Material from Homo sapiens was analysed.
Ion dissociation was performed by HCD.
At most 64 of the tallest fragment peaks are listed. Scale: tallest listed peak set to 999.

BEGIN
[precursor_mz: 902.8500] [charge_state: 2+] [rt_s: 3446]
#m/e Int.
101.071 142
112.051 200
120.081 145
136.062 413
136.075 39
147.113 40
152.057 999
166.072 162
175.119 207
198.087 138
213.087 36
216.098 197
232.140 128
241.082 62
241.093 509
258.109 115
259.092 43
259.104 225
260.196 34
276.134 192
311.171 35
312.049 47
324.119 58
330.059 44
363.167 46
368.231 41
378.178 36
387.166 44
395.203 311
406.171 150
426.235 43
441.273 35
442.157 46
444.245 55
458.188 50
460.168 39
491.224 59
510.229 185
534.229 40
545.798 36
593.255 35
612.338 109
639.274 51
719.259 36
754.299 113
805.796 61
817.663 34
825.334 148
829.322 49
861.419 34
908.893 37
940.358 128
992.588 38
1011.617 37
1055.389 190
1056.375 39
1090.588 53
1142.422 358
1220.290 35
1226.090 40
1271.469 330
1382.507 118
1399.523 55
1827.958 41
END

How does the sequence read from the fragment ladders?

The precursor m/z of 902.8500 at charge 2+ translates to a neutral mass of 1803.685 Da.

Take water plus a proton (19.018) as the start and read the y series from the C-terminus:
y1 175.119: +156.101 = R
y2 232.140: +57.021 = G
y3 395.203: +163.063 = Y
y4 510.229: +115.026 = D
y5 639.274: +129.045 = E
y6 754.299: +115.025 = D
y7 825.334: +71.035 = A
y8 940.358: +115.024 = D
y9 1055.389: +115.031 = D
y10 1142.422: +87.033 = S
y11 1271.469: +129.047 = E
y12 1399.523: +128.054 = Q
From the last y ion up to MH+: 405.17 = an open gap

b ions, from the N-terminus, starting at a proton (1.007):
b2 259.104: +258.097 = maybe E + E
b3 406.171: +147.067 = F
b4 534.229: +128.058 = Q

Reading, N- to C-terminus: (258.097 Da)FQESDDADEDYGR (unresolved stretches are given as masses).

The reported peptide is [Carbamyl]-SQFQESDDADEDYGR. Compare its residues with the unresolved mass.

[Carbamyl]-SQ weighs 258.096, for the gap of 258.097.
Its calculated mass is 1803.682 Da, and the precursor gives 1803.685.

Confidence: confident
Assignments: 241.09 is b2-H2O | 1142.42 is y10 | 1271.47 is y11 | 395.20 is y3 | 259.10 is b2 | 175.12 is y1 | 276.13 is internal QF | 1055.39 is y9 | 510.23 is y4 | 406.17 is b3 | 825.33 is y7 | 120.08 is imm F | 101.07 is imm Q | 232.14 is y2 | 940.36 is y8 | 1382.51 is y12-NH3 | 258.11 is internal QE | 754.30 is y6 | 1399.52 is y12 | 639.27 is y5 | 829.32 is y14-NH3++ | 534.23 is b4 | 136.08 is imm Y | 460.17 is internal QESD | 378.18 is a3